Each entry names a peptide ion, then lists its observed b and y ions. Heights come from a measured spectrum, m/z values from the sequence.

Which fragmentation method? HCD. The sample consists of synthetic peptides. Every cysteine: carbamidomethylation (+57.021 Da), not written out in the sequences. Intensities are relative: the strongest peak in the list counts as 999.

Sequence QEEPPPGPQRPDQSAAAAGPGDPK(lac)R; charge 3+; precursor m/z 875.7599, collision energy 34
175.119   431 y1
258.108   146 b2
371.198   73 y6²⁺
387.151   116 b3
399.709   60 y7²⁺
472.288   999 y3
587.315   23 y4
644.336   24 y5
741.389   149 y6
798.410   240 y7
833.419   442 y16²⁺
843.398   49 b16²⁺
869.448   147 y8
940.485   98 y9
945.974   66 y18²⁺
974.485   107 y19²⁺
1011.522   57 y10
1023.012   376 y20²⁺
1071.538   290 y21²⁺
1120.064   528 y22²⁺
1169.591   43 y12
1184.586   65 y23²⁺
1297.650   61 y13
1509.729   31 y15

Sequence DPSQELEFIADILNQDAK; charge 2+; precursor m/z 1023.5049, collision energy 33
147.113   173 y1
213.087   254 b2
218.150   190 y2
300.119   167 b3
333.177   206 y3
428.178   244 b4
461.235   188 y4
557.220   476 b5
575.278   532 y5
670.304   282 b6
688.362   430 y6
799.347   222 b7
801.446   335 y7
916.473   262 y8
917.465   102 y16²⁺
946.415   163 b8
987.511   612 y9
1059.499   50 b9
1100.595   345 y10
1247.663   475 y11
1376.706   999 y12
1489.790   667 y13
1618.832   96 y14

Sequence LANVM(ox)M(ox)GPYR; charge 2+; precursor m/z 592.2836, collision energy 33
175.119   246 y1
185.128   588 b2
299.171   635 b3
320.150   17 y5²⁺
338.182   32 y2
393.667   149 y6²⁺
398.240   89 b4
435.235   199 y3
443.202   214 y7²⁺
492.257   639 y4
500.223   130 y8²⁺
535.742   70 y9²⁺
545.275   39 b5
639.292   558 y5
692.311   14 b6
749.332   14 b7
786.327   999 y6
885.396   363 y7
999.439   490 y8
1070.476   209 y9

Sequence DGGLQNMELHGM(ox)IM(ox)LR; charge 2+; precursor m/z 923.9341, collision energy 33
173.056   150 b2
175.119   727 y1
230.077   999 b3
288.203   143 y2
343.161   425 b4
435.238   90 y3
471.220   191 b5
548.323   70 y4
585.263   183 b6
650.276   82 b12²⁺
688.828   69 y11²⁺
716.303   282 b7
752.379   363 y6
752.857   124 y12²⁺
845.346   155 b8
889.438   472 y7
1002.522   194 y8
1095.489   292 b10
1131.565   170 y9
1262.605   144 y10

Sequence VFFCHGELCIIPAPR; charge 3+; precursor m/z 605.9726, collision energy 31
172.108   5 y3²⁺
175.119   198 y1
220.634   161 y4²⁺
247.144   74 b2
272.172   128 y2
343.209   89 y3
439.187   18 b7²⁺
440.262   999 y4
470.276   21 y8²⁺
495.729   29 b8²⁺
553.346   103 y5
631.837   113 y11²⁺
632.286   19 b10²⁺
666.430   88 y6
691.302   15 b5
711.853   8 y12²⁺
785.387   19 y13²⁺
826.460   96 y7
858.921   29 y14²⁺
877.366   68 b7
939.544   53 y8
990.450   63 b8
1068.587   8 y9
1150.481   107 b9
1263.565   24 b10

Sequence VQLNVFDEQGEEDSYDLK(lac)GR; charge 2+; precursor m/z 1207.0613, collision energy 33
175.119   104 y1
228.134   999 b2
232.140   282 y2
341.218   168 b3
432.257   204 y3
455.261   254 b4
545.341   449 y4
554.330   180 b5
660.367   191 y5
701.398   25 b6
823.431   98 y6
910.463   397 y7
945.468   14 b8
1025.490   182 y8
1154.532   196 y9
1283.575   103 y10
1340.596   565 y11
1468.655   149 y12
1597.698   233 y13
1712.725   244 y14
1859.793   307 y15
1958.861   52 y16

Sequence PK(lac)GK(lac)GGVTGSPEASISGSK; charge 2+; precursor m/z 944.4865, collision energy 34
147.113   581 y1
291.166   291 y3
298.176   950 b2
355.198   643 b3
378.198   803 y4
491.282   256 y5
555.314   748 b4
578.314   509 y6
612.335   191 b5
649.352   420 y7
768.425   446 b7
875.447   974 y9
962.479   269 y10
1013.526   337 b10
1019.500   685 y11
1120.548   999 y12
1219.616   352 y13
1333.659   936 y15
1397.691   122 b14
1590.797   755 y17

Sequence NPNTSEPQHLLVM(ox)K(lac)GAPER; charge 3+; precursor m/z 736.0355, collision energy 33
175.119   370 y1
212.103   640 b2
304.162   26 y2
326.146   124 b3
365.198   60 y6²⁺
401.214   595 y3
427.194   105 b4
438.716   96 y7²⁺
472.251   242 y4
488.250   66 y8²⁺
503.223   199 b9²⁺
529.273   999 y5
559.765   74 b10²⁺
616.307   15 b11²⁺
643.268   77 b6
665.841   19 b12²⁺
669.864   371 y11²⁺
729.389   613 y6
782.419   868 y13²⁺
839.417   22 b14²⁺
846.941   73 y14²⁺
868.380   86 b8
876.424   630 y7
890.457   280 y15²⁺
940.980   406 y16²⁺
975.493   675 y8
998.002   271 y17²⁺
1088.577   802 y9
1118.522   22 b10
1201.661   418 y10
1231.607   29 b11
1330.675   22 b12
1338.720   148 y11
1477.710   22 b13
1563.831   60 y13

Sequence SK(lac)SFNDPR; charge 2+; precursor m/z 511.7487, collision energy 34
175.119   92 y1
272.172   999 y2
288.155   144 b2
375.187   77 b3
387.199   4 y3
468.233   2 y7²⁺
501.242   14 y4
636.299   1 b5
648.310   43 y5
735.342   285 y6
751.326   8 b6
935.458   2 y7

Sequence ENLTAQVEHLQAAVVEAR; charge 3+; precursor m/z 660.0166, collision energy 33
175.119   391 y1
244.093   819 b2
246.156   511 y2
287.171   27 y5²⁺
357.177   205 b3
375.199   138 y3
474.267   335 y4
529.262   57 b5
547.309   549 y10²⁺
573.336   238 y5
611.831   200 y11²⁺
644.373   433 y6
661.365   404 y12²⁺
715.410   656 y7
725.394   236 y13²⁺
760.913   964 y14²⁺
811.436   999 y15²⁺
843.468   919 y8
867.979   277 y16²⁺
956.552   782 y9
1093.611   523 y10
1222.654   486 y11
1321.722   204 y12

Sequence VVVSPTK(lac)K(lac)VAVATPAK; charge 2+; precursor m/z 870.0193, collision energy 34
147.113   230 y1
199.144   999 b2
218.150   195 y2
298.213   158 b3
315.203   650 y3
385.245   114 b4
416.250   188 y4
487.287   135 y5
578.850   80 y10²⁺
586.356   147 y6
657.393   285 y7
677.901   391 y12²⁺
721.417   91 y13²⁺
756.461   255 y8
956.578   236 y9
1156.694   109 y10
1257.741   129 y11
1354.794   400 y12
1441.826   291 y13
1540.895   126 y14

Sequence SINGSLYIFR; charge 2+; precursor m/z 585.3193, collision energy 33
175.119   657 y1
201.123   999 b2
315.166   48 b3
322.187   189 y2
435.271   254 y3
598.335   605 y4
711.419   205 y5
798.451   236 y6
855.472   698 y7

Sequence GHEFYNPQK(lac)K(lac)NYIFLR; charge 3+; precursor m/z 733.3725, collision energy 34
175.119   740 y1
195.088   392 b2
288.203   209 y2
324.130   483 b3
423.182   45 b7²⁺
435.271   459 y3
471.199   278 b4
513.293   25 y7²⁺
548.355   386 y4
587.270   42 b9²⁺
613.351   39 y8²⁺
634.262   322 b5
687.328   27 b10²⁺
711.419   401 y5
725.906   183 y10²⁺
748.305   898 b6
825.462   999 y6
973.416   125 b8
1025.578   891 y7
1173.532   198 b9
1225.694   817 y8
1353.753   82 y9
1373.648   34 b10
1450.805   41 y10